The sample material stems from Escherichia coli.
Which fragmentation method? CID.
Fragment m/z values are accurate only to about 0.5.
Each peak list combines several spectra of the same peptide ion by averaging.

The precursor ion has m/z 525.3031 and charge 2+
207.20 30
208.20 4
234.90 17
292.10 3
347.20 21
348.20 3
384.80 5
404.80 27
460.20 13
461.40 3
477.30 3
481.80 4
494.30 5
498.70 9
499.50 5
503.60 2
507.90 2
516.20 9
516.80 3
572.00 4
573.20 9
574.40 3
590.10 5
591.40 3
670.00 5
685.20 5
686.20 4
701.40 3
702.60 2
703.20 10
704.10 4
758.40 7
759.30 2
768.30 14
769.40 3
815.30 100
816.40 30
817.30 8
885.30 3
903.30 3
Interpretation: SFGGQIITVK
Confidence: 0.99
Next best: none
Mods: none
Formula: C48H80N12O14
Calculated monoisotopic mass: 1048.5917 Da
Bonds covered: 8 of 9
Protein: Regulator of ribonuclease activity A (rraA, P0A8R0)
Location: 31-40
Organism: Escherichia coli
Order not fixed by the main ion series: T8-V9
Marked peaks: 234.90: b2+, 292.10: b3+, 347.20: y3+, 460.20: y4+, 461.40: y4+ isotope, 481.80: y9++, 516.20: precursor-H2O++, 573.20: y5+, 590.10: b6+, 685.20: b7-H2O+, 701.40: y6+, 703.20: b7+, 704.10: b7+ isotope, 758.40: y7+, 759.30: y7+ isotope, 815.30: y8+, 816.40: y8+ isotope, 885.30: b9-H2O+, 903.30: b9+